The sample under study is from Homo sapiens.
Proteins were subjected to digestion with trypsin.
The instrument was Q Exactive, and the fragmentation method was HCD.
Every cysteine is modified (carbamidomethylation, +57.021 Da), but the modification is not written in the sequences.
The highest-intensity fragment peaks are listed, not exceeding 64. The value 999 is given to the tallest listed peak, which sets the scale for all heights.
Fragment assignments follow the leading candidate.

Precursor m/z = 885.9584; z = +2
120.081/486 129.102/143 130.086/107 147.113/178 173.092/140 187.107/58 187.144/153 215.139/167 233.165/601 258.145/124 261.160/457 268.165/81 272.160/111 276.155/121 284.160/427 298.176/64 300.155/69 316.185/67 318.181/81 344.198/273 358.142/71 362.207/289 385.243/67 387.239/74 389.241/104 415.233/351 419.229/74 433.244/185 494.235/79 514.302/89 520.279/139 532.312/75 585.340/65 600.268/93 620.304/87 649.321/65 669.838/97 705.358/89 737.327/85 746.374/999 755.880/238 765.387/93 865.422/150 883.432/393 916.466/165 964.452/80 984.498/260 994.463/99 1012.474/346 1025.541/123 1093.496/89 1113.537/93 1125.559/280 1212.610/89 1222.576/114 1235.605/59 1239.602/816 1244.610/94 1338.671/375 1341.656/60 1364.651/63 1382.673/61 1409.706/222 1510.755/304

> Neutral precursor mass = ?
Neutral mass = 2 × (m/z − 1.00728) = 1769.902 Da.

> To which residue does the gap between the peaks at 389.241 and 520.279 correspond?
Subtraction gives 131.038, which matches the residue mass of methionine (M) (131.040).

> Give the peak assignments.
m/z 120.08: imm F
m/z 129.10: y1-H2O
m/z 130.09: y1-NH3
m/z 147.11: y1
m/z 173.09: internal-TA
m/z 187.14: internal-LT-CO
m/z 215.14: internal-LT
m/z 233.17: a2
m/z 258.15: y2-H2O
m/z 261.16: b2
m/z 272.16: internal-TAV
m/z 276.16: y2
m/z 344.20: b3-H2O
m/z 358.14: internal-PEM
m/z 362.21: b3
m/z 385.24: internal-LTAV
m/z 389.24: y3
m/z 415.23: b4-H2O
m/z 433.24: b4
m/z 494.24: internal-NLEH
m/z 514.30: b5-H2O
m/z 520.28: y4
m/z 532.31: b5
m/z 600.27: internal-PEMLE
m/z 620.30: y10²⁺
m/z 649.32: y5
m/z 669.84: y11²⁺
m/z 705.36: y12²⁺
m/z 746.37: y6
m/z 755.88: y13²⁺
m/z 865.42: y7-H2O
m/z 883.43: y7
m/z 994.46: y8-H2O
m/z 1012.47: y8
m/z 1025.54: b9
m/z 1125.56: y9
m/z 1222.58: y10-NH3
m/z 1239.60: y10
m/z 1338.67: y11
m/z 1382.67: b12
m/z 1409.71: y12
m/z 1510.76: y13

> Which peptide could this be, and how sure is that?
  FLTAVNLEHPEMLEK: 99%